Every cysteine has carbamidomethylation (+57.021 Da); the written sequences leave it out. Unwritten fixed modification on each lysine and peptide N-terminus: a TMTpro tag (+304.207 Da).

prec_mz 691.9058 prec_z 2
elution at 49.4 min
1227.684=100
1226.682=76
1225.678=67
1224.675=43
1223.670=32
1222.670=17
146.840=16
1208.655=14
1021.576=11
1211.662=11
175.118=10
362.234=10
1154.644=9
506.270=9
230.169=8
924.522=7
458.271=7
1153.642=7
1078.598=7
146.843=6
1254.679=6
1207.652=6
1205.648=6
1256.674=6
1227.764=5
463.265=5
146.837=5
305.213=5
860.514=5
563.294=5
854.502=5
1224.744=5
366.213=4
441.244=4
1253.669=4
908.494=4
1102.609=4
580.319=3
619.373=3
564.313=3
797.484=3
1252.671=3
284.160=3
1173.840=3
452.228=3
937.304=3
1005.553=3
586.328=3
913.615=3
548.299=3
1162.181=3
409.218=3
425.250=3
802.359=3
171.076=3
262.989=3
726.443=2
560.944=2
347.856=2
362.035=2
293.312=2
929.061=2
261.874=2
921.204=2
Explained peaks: {"y1+ +R": 175.12, "y4+ +P(ox)GL": 458.27, "y6+ +GA": 586.33, "y10+": 924.52, "y11+ +P": 1021.58, "b1+ +G": 362.23, "b5+": 726.44, "b6+ +A": 797.48, "b7+ +G": 854.50, "y4-NH3+": 441.24, "tag ion": 305.21}
First choice: GPPGLAGAP(ox)GLR (confidence 30%) / GISGAIGPPGPR (confidence 5%) / something unlisted (confidence 65%)
Another sequence also explains some of the peaks.

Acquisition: Taxonomy: Homo sapiens. Sample conditions: strain: IMR-90; material: lung fibroblast culture supernatant (secretome); method: TMT multiplexed, Orbitrap Fusion Lumos; extract: tryptic peptides. Proteolytic enzyme: trypsin.